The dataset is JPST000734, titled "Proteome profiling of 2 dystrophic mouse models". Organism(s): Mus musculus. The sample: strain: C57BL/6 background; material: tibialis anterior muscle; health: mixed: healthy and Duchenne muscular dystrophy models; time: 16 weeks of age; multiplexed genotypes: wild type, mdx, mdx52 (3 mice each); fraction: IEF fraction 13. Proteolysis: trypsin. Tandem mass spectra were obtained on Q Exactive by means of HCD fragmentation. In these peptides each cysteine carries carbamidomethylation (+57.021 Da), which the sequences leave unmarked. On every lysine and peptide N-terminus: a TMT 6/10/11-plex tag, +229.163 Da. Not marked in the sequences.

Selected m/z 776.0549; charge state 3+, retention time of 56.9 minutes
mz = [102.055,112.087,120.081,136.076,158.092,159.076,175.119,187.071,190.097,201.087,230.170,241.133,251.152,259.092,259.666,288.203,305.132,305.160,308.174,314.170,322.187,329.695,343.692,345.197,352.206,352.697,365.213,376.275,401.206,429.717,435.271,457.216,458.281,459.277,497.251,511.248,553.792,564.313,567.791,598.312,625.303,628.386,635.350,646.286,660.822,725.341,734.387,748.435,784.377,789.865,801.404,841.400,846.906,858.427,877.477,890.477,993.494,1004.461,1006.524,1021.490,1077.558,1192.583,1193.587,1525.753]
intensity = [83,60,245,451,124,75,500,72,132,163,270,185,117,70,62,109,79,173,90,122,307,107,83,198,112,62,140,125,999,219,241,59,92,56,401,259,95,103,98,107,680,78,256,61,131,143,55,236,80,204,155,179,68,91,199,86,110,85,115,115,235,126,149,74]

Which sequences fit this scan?
DRNADGYIDAEELAEIFR (firm)

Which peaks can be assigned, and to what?
102.055 = imm E, 112.087 = imm R-17, 120.081 = imm F, 136.076 = imm Y, 158.092 = y1-17, 159.076 = int AD-28, 175.119 = y1, 187.071 = int AD, 201.087 = int AE, 230.170 = intact tag, 251.152 = b2^2, 259.092 = int EE, 305.160 = y2-17, 308.174 = b3^2, 314.170 = int ELA, 322.187 = y2, 343.692 = b4^2, 345.197 = b1, 401.206 = b5^2, 429.717 = b6^2, 435.271 = y3, 457.216 = int RNAD, 511.248 = b7^2, 564.313 = y4, 567.791 = b8^2, 598.312 = b3-17, 625.303 = b9^2, 635.350 = y5, 660.822 = b10^2, 725.341 = b11^2, 748.435 = y6, 784.377 = b5-17, 789.865 = b12^2, 801.404 = b5, 841.400 = b6-17, 858.427 = b6, 877.477 = y7, 993.494 = a7, 1004.461 = b7-17, 1006.524 = y8, 1021.490 = b7, 1077.558 = y9, 1192.583 = y10, 1193.587 = y10 iso1, 1525.753 = y13